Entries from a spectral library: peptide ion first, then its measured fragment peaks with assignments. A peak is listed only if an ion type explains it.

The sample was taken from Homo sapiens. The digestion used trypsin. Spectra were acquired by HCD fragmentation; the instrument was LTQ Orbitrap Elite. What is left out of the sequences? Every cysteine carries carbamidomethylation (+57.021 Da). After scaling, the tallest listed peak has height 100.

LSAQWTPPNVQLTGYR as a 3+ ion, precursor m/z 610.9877
136.075 75.4 <imm(Y)>
159.092 31.8 <imm(W)>
173.128 17.4 <a2>
201.123 22.8 <b2>
212.103 24.9 <int(PN)>
287.136 12.9 <int(SAQ)>
309.155 44.4 <int(PPN)>
395.200 25.7 <y3>
400.219 23.3 <b4>
408.223 20.8 <int(PPNV)>
496.251 66.0 <y4>
524.278 14.7 <y9++>
536.281 20.3 <int(PPNVQ)>
564.292 35.1 <y10-NH3++>
572.809 63.0 <y10++>
609.332 100.0 <y5>
669.332 20.9 <b6-H2O>
687.344 17.8 <b6>
737.397 90.5 <y6>
836.466 32.0 <y7>
1047.555 34.5 <y9>
Chance of being right: 0.99